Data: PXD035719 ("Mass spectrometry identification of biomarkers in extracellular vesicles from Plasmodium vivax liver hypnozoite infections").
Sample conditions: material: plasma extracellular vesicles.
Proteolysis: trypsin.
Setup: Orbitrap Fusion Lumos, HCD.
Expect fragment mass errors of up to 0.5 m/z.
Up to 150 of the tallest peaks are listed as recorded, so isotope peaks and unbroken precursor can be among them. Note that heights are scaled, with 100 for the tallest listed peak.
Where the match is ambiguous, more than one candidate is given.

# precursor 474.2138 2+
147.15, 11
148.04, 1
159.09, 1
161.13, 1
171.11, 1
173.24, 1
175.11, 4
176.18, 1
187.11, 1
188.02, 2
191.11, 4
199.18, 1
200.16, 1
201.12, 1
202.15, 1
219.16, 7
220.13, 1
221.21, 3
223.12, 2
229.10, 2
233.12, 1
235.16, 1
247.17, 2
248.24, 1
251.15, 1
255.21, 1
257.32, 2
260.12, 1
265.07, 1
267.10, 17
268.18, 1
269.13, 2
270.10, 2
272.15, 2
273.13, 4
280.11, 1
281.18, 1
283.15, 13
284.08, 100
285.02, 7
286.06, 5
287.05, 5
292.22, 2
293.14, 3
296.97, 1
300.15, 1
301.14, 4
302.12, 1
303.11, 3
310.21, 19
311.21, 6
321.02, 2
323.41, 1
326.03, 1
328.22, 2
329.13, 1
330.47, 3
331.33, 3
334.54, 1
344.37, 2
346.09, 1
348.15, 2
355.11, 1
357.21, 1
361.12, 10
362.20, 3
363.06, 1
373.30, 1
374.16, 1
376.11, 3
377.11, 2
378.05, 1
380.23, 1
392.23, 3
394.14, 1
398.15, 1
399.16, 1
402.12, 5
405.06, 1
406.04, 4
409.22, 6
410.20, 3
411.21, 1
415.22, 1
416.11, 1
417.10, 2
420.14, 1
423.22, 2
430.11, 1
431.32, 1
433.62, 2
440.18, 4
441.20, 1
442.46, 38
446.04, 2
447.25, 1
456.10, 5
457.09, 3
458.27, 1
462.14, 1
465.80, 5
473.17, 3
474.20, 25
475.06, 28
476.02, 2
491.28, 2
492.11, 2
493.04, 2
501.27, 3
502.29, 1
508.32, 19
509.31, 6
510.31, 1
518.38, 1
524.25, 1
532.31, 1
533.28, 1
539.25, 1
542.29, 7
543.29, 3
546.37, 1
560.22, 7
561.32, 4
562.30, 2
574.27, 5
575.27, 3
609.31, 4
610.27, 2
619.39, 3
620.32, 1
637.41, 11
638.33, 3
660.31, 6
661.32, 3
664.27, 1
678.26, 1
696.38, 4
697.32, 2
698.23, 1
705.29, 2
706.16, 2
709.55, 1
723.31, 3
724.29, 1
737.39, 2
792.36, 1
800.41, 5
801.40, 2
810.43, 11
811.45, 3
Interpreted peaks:
147.15  y1
310.21  y2
409.22  y3
508.32  y4
637.41  y5
800.41  y6
311.21  b2
440.18  b3
392.23  y3-NH3
619.39  y5-H2O
283.15  a2
441.20  b3 M+1
509.31  y4 M+1
Sequence: M[Oxidation]YEVVYQ
Assignment confidence: 0.99
PTMs: oxidation on M1; Formula: C43H62N8O14S; Bonds covered: 6 of 6; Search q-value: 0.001; Neutral mass: 946.413 Da